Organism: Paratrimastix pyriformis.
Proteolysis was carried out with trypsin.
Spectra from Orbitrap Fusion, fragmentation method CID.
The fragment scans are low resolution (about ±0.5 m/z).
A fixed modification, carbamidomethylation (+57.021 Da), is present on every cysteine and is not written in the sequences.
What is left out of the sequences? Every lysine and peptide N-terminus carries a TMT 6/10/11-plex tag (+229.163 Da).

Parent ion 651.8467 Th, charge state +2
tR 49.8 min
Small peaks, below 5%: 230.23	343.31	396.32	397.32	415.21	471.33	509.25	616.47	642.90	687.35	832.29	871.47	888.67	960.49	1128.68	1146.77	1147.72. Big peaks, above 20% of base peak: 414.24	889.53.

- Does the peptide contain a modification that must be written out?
  Negative.

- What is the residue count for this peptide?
  10 amino acid residues.

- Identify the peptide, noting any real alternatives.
  LQSESDPAAR
P(correct): 0.99

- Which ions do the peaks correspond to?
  [(343.31, "b(1)"), (397.32, "y(4)-NH3"), (414.24, "y(4)"), (415.21, "y(4) iso1"), (471.33, "b(2)"), (642.90, "parent-H2O^2"), (687.35, "b(4)"), (871.47, "b(6)-H2O"), (889.53, "b(6)"), (1128.68, "b(9)")]

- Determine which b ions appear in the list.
  b1, b2, b4, b6 and b9.

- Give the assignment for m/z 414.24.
  Identity of m/z 414.24: y(4) - the last 4 residues (PAAR), charge 1+.

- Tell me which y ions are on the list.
  y4.

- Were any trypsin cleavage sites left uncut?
  The peptide contains none.